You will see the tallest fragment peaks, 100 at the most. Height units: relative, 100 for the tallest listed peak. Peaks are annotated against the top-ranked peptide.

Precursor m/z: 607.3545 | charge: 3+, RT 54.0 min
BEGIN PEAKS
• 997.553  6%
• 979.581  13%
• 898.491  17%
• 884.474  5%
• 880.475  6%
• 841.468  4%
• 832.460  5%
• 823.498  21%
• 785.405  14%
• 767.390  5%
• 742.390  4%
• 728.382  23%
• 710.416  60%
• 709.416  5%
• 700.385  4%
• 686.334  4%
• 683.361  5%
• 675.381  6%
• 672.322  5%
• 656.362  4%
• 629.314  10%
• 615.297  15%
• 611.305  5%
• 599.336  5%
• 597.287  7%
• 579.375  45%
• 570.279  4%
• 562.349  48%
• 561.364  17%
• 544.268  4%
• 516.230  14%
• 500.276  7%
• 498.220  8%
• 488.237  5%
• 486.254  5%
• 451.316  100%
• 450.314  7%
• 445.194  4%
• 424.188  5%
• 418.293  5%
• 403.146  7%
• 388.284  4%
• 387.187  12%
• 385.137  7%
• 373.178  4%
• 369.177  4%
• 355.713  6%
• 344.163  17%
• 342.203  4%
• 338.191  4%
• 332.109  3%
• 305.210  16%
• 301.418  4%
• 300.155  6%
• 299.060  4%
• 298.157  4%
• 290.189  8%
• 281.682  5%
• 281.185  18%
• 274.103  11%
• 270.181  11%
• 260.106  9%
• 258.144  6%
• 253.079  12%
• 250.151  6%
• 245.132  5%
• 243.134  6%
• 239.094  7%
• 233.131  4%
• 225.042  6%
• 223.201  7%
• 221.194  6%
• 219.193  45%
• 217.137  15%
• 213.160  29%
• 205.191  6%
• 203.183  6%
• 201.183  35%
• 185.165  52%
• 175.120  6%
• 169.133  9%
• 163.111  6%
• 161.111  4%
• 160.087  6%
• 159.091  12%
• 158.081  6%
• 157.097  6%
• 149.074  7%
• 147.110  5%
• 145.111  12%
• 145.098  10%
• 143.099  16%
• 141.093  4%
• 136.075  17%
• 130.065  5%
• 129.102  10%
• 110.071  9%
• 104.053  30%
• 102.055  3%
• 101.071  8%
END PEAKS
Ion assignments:
451.32 y(1)
579.38 y(2)
290.19 y(2)++
710.42 y(3)
355.71 y(3)++
823.50 y(4)
979.58 y(6)
213.16 b(2)
342.20 b(3)
544.27 b(5)
615.30 b(6)
728.38 b(7)
841.47 b(8)
898.49 b(9)
997.55 b(10)
561.36 y(2)-H2O
562.35 y(2)-NH3
281.68 y(2)-NH3++
597.29 b(6)-H2O
880.48 b(9)-H2O
185.17 a(2)
700.39 a(7)
129.10 internal-GV-CO
157.10 internal-GV
217.14 internal-IM-CO
243.13 internal-LE
245.13 internal-IM
260.11 internal-MQ
270.18 internal-IGV
274.10 internal-SDA
300.16 internal-DAL
332.11 internal-ESD
387.19 internal-SDAL
403.15 internal-ESDA
445.19 internal-LESD
101.07 Imm-Q
102.06 Imm-E
104.05 Imm-M
305.21 tag ion
Possible peptides: {"VLESDALIGVIMQK[iTRAQ8plex]": "99%"}
Formula: C74[13C]7H142N19[15N]O24S
Error: -0.8 ppm
Explained intensity: 57%
Bonds covered: 11 of 13
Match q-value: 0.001
Taxon: Penaeus vannamei
Order not shown by the fragments: V1-L2, S4-D5

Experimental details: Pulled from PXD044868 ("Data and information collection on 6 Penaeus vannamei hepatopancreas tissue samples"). The sample material stems from Penaeus vannamei. Recorded for this sample: material: hepatopancreas; treatment: white spot syndrome virus infection; time: 12 h post infection. Proteins were cut into peptides with trypsin. Measured on Q Exactive HF.